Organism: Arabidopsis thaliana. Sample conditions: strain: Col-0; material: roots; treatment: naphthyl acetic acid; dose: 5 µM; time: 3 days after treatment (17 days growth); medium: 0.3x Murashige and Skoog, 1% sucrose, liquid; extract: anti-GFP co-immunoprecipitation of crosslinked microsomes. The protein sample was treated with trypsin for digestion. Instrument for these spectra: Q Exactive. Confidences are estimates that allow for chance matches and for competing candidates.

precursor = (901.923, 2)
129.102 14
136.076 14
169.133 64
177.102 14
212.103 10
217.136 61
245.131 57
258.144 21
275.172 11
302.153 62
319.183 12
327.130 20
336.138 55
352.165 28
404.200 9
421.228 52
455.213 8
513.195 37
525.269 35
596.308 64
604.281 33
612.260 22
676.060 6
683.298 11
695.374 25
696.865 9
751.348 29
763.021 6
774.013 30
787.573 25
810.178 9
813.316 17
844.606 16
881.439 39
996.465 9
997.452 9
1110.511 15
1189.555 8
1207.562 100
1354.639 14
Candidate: LMGFFPNDGEVASYQK
Confidence in the match: 0.99
PTMs: none | Cleavages seen: 11 of 15 | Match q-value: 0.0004 | Observed mass: 1801.831 Da
Marked peaks: y2 +QK at 275.172, y4 +SY at 525.269, y5 +A at 596.308, y6 +V at 695.374, y8 +GE at 881.439, y9 +D at 996.465, y10 +N at 1110.511, y11++ +P at 604.281, y12 +F at 1354.639, y13++ +F at 751.348, b2 +LM at 245.131, b3 +G at 302.153, b11 at 1207.562, y1-H2O at 129.102, y2-NH3 at 258.144, b11-H2O at 1189.555, a2 at 217.136, int. PN at 212.103, int. PND at 327.130, int. MGF at 336.138, int. GFF at 352.165, int. PNDGE at 513.195, int. PNDGEV at 612.260, imm(Y) at 136.076